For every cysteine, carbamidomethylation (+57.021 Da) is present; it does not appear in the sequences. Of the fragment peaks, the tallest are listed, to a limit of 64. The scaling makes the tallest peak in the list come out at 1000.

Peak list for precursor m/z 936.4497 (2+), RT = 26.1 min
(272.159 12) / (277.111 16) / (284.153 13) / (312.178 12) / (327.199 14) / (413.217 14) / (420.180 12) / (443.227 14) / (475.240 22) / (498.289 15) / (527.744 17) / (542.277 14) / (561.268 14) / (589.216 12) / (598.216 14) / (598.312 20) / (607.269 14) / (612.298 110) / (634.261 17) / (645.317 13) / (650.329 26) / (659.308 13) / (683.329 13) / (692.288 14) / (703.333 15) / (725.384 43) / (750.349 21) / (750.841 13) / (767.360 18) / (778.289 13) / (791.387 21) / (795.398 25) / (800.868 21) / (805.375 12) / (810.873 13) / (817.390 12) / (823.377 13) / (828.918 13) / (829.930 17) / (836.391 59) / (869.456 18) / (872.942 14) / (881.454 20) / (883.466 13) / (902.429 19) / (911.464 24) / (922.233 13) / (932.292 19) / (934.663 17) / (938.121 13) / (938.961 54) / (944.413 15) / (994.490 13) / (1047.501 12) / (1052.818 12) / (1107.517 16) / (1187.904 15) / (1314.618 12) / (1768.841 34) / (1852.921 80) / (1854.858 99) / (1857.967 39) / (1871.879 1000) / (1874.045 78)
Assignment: SLATWGNCAWLHYHR (0.90)
Modified residues: only the fixed ones; Monoisotopic mass: 1870.8686 Da; Mass error: +8.7 ppm; Share of listed intensity explained: 54%; Backbone bonds with an ion: 8 of 14; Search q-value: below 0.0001; Neutral mass: 1870.885 Da; Order not shown by the fragments: S1-L2, W5-A9, H14-R15
Fragment ions:
(272.159 12) <b3> / (277.111 16) <unassigned> / (284.153 13) <unassigned> / (312.178 12) <y2> / (327.199 14) <unassigned> / (413.217 14) <unassigned> / (420.180 12) <unassigned> / (443.227 14) <unassigned> / (475.240 22) <y3> / (498.289 15) <unassigned> / (527.744 17) <unassigned> / (542.277 14) <unassigned> / (561.268 14) <unassigned> / (589.216 12) <unassigned> / (598.216 14) <unassigned> / (598.312 20) <unassigned> / (607.269 14) <unassigned> / (612.298 110) <y4> / (634.261 17) <unassigned> / (645.317 13) <unassigned> / (650.329 26) <unassigned> / (659.308 13) <unassigned> / (683.329 13) <unassigned> / (692.288 14) <unassigned> / (703.333 15) <unassigned> / (725.384 43) <y5> / (750.349 21) <y11++> / (750.841 13) <unassigned> / (767.360 18) <unassigned> / (778.289 13) <unassigned> / (791.387 21) <unassigned> / (795.398 25) <unassigned> / (800.868 21) <y12++> / (805.375 12) <unassigned> / (810.873 13) <unassigned> / (817.390 12) <unassigned> / (823.377 13) <unassigned> / (828.918 13) <unassigned> / (829.930 17) <unassigned> / (836.391 59) <y13++> / (869.456 18) <unassigned> / (872.942 14) <unassigned> / (881.454 20) <unassigned> / (883.466 13) <unassigned> / (902.429 19) <unassigned> / (911.464 24) <y6> / (922.233 13) <unassigned> / (932.292 19) <unassigned> / (934.663 17) <unassigned> / (938.121 13) <unassigned> / (938.961 54) <unassigned> / (944.413 15) <unassigned> / (994.490 13) <unassigned> / (1047.501 12) <unassigned> / (1052.818 12) <unassigned> / (1107.517 16) <unassigned> / (1187.904 15) <unassigned> / (1314.618 12) <unassigned> / (1768.841 34) <unassigned> / (1852.921 80) <unassigned> / (1854.858 99) <unassigned> / (1857.967 39) <unassigned> / (1871.879 1000) <precursor> / (1874.045 78) <unassigned>

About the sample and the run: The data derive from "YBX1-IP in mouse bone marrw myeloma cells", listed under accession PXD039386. The sample under study is from Mus musculus. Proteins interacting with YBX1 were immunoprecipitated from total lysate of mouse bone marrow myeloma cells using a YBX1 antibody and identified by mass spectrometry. Enzyme used for proteolysis: trypsin. MS/MS on Q Exactive HF, fragmentation by CID.